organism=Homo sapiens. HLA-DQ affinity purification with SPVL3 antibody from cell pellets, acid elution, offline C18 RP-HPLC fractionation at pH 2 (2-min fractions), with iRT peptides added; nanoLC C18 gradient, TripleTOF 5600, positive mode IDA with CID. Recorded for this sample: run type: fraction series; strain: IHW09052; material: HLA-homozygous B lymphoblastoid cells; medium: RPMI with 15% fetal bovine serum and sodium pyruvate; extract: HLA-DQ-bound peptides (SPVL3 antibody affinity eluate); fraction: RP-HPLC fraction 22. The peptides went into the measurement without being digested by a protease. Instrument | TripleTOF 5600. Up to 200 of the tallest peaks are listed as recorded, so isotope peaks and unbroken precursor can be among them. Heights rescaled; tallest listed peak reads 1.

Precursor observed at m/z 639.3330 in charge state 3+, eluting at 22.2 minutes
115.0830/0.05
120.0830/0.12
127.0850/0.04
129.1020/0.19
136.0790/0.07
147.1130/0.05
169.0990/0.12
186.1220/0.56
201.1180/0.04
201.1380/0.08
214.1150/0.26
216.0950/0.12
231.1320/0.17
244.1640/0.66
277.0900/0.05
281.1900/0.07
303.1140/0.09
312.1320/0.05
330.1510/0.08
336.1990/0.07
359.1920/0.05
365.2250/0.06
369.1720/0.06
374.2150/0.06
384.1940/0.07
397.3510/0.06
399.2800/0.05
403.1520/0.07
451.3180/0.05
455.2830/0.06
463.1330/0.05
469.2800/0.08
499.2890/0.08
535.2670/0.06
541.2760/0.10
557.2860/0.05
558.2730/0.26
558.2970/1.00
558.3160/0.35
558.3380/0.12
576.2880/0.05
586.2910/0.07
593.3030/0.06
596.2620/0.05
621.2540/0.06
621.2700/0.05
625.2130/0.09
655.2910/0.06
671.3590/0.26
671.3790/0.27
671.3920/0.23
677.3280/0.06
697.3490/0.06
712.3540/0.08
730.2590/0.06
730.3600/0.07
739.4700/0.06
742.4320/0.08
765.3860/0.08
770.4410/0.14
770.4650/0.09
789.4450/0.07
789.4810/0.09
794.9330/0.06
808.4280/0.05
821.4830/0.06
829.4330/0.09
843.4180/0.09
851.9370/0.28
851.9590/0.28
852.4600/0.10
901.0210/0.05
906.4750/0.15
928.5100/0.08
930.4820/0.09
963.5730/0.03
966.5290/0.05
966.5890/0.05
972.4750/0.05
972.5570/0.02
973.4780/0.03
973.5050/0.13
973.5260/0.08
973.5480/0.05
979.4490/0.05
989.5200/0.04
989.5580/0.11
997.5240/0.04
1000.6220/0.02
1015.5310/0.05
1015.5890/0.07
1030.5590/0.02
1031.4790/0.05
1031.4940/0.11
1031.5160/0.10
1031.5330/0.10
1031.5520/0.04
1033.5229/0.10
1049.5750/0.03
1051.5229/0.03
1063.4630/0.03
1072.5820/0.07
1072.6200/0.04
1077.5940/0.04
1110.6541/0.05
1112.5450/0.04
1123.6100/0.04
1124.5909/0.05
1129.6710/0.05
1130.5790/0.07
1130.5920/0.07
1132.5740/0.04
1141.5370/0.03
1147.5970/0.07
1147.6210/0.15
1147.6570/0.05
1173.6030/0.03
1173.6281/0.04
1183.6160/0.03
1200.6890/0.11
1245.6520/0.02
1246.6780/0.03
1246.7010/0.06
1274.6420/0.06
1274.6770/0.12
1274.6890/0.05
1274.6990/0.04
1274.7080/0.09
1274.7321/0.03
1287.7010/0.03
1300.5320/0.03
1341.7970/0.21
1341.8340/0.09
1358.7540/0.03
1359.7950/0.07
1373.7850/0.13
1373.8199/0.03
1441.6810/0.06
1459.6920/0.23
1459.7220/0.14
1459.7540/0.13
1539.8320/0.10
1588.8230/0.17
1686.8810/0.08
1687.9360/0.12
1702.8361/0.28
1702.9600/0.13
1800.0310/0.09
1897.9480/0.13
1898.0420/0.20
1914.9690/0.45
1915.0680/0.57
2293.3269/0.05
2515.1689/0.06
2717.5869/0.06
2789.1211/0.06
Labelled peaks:
- 129.1020: y1-H2O
- 147.1130: y1
- 186.1220: a2
- 214.1150: b2
- 244.1640: y2
- 336.1990: y6^2
- 359.1920: y3
- 469.2800: y4-H2O
- 558.3160: y5
- 671.3920: y6
- 742.4320: y7
- 794.9330: y15^2
- 843.4180: y16-NH3^2
- 851.9370: y16^2
- 973.5050: y9
- 1072.5820: y10
- 1173.6281: y11
- 1274.6770: y12
- 1588.8230: y15
- 1702.8361: y16
What it could be:
1) NVNSQVTTVCQALAKDPK - 90%
Modifications: none
Molecular formula: C80H138N24O28S
Calculated monoisotopic mass: 1914.9833 Da
Matched intensity: 24%
Bond coverage: 12 of 17
Observed mass: 1914.977 Da
Order not fixed by the main ion series: N1-V2, S4-V6, C10-Q11, A14-K15